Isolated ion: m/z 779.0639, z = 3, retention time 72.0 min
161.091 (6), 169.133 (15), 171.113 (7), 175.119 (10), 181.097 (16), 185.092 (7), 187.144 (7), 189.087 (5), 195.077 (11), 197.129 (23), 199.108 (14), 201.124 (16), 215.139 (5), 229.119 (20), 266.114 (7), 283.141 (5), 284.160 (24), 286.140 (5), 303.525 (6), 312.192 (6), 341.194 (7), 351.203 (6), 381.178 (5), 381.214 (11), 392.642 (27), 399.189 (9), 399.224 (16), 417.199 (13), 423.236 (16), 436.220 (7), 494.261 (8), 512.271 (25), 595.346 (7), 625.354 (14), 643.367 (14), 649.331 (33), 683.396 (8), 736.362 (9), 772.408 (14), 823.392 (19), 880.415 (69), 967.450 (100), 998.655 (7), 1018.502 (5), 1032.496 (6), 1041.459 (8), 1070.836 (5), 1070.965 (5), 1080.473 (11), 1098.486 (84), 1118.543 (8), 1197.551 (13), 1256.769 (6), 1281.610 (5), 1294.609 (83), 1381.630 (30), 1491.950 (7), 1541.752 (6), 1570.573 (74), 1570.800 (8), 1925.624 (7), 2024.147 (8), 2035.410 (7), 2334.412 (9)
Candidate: TSIDLLPTISPVMSGSSPEFTR
How sure: 99%
Modified residues: none; Precursor mass error: -3.4 ppm; Explained intensity: 71%; Bond coverage: 14 of 21; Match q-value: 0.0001
Assignments:
175.12: y1
423.24: y3
649.33: y5
736.36: y6
823.39: y7
880.42: y8
967.45: y9
1098.49: y10
1197.55: y11
1294.61: y12
1381.63: y13
189.09: b2
417.20: b4
643.37: b6
1080.47: y10-H2O
284.16: b3-H2O
399.19: b4-H2O
512.27: b5-H2O
625.35: b6-H2O
161.09: a2
169.13: int PV-CO
171.11: int PT-CO
181.10: int PT-H2O
185.09: int SP
187.14: int TI-CO
197.13: int PV
199.11: int PT
201.12: int SI
215.14: int TI
229.12: int ID
312.19: int LPT
399.22: int PTIS
595.35: int PTISPV

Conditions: The origin of the sample is Schistosoma mansoni. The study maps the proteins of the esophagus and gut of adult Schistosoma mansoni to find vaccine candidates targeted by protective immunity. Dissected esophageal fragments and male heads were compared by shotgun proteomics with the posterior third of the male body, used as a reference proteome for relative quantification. Enzyme: trypsin.